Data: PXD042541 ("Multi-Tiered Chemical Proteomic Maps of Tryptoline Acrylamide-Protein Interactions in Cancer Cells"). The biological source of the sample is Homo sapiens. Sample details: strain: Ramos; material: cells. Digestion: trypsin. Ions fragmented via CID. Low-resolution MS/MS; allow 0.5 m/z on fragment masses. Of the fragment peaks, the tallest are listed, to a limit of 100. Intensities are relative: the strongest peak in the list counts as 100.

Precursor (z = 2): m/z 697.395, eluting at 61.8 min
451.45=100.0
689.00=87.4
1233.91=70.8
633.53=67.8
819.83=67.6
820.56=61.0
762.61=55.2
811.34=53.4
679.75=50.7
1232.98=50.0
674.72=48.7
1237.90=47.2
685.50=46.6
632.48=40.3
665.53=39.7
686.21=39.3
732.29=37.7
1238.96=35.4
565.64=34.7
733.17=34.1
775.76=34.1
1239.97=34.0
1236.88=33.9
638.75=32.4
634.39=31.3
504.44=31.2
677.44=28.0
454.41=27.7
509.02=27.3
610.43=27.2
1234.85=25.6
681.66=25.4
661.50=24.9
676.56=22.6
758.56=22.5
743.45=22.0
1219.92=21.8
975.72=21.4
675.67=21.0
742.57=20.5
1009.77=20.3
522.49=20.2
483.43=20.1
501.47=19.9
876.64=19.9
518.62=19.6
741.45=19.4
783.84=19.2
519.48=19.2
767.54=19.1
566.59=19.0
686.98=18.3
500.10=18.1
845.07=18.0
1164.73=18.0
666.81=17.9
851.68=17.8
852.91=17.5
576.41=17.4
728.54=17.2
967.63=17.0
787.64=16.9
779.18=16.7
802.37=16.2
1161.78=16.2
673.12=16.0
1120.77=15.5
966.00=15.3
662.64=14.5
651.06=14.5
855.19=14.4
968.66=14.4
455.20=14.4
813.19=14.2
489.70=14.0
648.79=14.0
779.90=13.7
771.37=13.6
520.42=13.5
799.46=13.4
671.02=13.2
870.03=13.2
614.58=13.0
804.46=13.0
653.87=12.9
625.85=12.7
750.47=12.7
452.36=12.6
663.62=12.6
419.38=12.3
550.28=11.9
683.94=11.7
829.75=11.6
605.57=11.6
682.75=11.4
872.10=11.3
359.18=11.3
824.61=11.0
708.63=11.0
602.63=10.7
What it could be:
* (tmtpro)-NTLENMLVR: strong, 90%
Monoisotopic mass: 1392.7720 Da | Matched intensity: 12% | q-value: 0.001 | Source protein: Zinc finger MYM-type protein 2 (ZMYM2, Q9UBW7) | Residues: 1349-1357 | Protein's organism: Homo sapiens | Observed mass: 1392.775 Da | Order not shown by the fragments: T2-L3, M6-L7
Ion assignments: 632.48 -> y5 | 975.72 -> y8 | 419.38 -> b1 | 633.53 -> b3 | 762.61 -> b4 | 876.64 -> b5 | 1120.77 -> b7 | 1219.92 -> b8 | 605.57 -> a3 | 634.39 -> b3 isotope